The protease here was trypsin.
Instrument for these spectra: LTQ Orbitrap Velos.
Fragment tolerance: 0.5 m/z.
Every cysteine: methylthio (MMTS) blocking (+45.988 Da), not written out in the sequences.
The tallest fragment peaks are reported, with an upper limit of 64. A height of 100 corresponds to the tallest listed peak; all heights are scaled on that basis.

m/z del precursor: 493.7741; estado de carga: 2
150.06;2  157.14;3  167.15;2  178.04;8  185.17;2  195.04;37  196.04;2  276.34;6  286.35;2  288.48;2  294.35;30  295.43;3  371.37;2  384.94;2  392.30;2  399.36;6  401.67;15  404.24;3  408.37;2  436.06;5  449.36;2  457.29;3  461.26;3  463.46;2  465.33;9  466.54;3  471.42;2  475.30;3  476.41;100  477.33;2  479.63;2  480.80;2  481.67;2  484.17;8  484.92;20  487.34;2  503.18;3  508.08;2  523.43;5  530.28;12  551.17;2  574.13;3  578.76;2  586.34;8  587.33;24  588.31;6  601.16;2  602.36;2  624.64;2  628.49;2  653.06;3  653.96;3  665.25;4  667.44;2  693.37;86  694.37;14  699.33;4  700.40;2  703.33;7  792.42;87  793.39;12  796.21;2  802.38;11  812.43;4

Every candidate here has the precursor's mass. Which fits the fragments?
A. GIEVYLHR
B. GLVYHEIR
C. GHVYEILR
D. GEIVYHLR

It is C, GHVYEILR. Looking at matched b and y ions, we get 6 for A, 5 for B, 12 for C and 7 for D.

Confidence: 99%
Ion assignments: {"y4": 530.28, "y5 +Y": 693.37, "y6 +V": 792.42, "y7++ +H": 465.33, "b2 +GH": 195.04, "b4 +VY": 457.29, "b5 +E": 586.34, "b6 +I": 699.33, "b7 +L": 812.43, "y1-H2O": 157.14, "b2-NH3": 178.04, "a2": 167.15, "precursor-H2O++": 484.92, "y5 M+1": 694.37, "b6 M+1": 700.40, "y6 M+1": 793.39}